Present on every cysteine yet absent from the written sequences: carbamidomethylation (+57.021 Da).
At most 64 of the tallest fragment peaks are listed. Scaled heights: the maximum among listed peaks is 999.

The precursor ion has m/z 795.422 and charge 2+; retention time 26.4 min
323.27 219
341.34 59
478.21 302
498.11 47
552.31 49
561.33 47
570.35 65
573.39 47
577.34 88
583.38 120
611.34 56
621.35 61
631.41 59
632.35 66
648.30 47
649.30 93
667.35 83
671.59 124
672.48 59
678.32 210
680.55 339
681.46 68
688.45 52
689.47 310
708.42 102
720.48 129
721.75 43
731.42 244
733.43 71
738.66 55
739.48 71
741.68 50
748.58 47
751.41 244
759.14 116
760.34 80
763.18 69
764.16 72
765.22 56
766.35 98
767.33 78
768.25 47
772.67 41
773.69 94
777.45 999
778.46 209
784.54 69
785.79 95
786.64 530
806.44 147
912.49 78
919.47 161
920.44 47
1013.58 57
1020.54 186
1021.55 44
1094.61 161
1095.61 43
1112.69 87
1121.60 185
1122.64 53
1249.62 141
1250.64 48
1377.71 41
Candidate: IVQQTTLQTVSEDK, almost certain, 99%
Molecular formula: C67H116N18O26
Cleavages seen: 9 of 13
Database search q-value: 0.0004
Stretches of unproven order: I1-V2, S11-K14
Annotated peaks:
786.64: precursor-18^2+
680.55: y(12)-18^2+
689.47: y(12)^2+
478.21: y(4)
323.27: b(3)-18
678.32: y(6)
1020.54: y(9)
1121.60: y(10)
1094.61: b(10)-18
919.47: y(8)
806.44: y(7)
1249.62: y(11)
577.34: y(5)
1112.69: b(10)
912.49: b(8)
784.54: b(7)
570.35: b(5)
341.34: b(3)
1013.58: b(9)
1122.64: y(10) iso1
552.31: b(5)-18
1250.64: y(11) iso1
920.44: y(8) iso1
561.33: y(10)^2+
1021.55: y(9) iso1
1377.71: y(12)

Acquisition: Recorded for this sample: run type: standard; material: synthetic tryptic peptide pool. Spectra were acquired by CID fragmentation; the instrument was Orbitrap Fusion ETD. Low-resolution MS/MS; allow 0.5 m/z on fragment masses. Origin: chemical peptide synthesis.